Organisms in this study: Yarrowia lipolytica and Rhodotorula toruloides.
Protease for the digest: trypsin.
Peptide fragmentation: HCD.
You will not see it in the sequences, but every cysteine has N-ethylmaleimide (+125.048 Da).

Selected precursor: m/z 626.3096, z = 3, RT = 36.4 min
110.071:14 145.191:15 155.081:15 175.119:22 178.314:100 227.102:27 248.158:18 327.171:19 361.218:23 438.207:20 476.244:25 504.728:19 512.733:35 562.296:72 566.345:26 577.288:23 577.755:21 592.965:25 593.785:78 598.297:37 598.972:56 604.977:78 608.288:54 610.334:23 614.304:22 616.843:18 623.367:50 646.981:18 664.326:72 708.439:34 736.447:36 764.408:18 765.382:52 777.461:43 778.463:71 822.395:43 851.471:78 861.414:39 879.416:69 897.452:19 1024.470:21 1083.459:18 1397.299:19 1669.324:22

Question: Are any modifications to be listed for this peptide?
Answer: Yes, modified as follows: oxidation on M10.

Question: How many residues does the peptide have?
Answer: Residue count: 19.

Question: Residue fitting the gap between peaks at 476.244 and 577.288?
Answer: Spacing 101.044 -> threonine (T), residue mass 101.048.

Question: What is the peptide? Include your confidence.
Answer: GGRPVVGLDM(+15.99)GGTSTDVSR [very high]

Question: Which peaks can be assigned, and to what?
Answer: 175.119 (y1), 361.218 (y3), 476.244 (y4), 504.728 (y10-18^2), 566.345 (b6), 577.288 (y5), 598.297 (b13-18^2), 604.977 (prec-64^3), 623.367 (b7), 664.326 (y6), 736.447 (b8), 765.382 (y7), 822.395 (y8), 851.471 (b9), 861.414 (y9-18), 879.416 (y9)

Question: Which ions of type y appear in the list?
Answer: y1, y3, y4, y5, y6, y7, y8 and y9.

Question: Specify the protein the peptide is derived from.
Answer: RHTO0S07e06722g1_1 (RHTO0S_07e06722g, A0A061AZH1, Rhodotorula toruloides), residues 354 to 372; number of other genes with the same peptide: 3.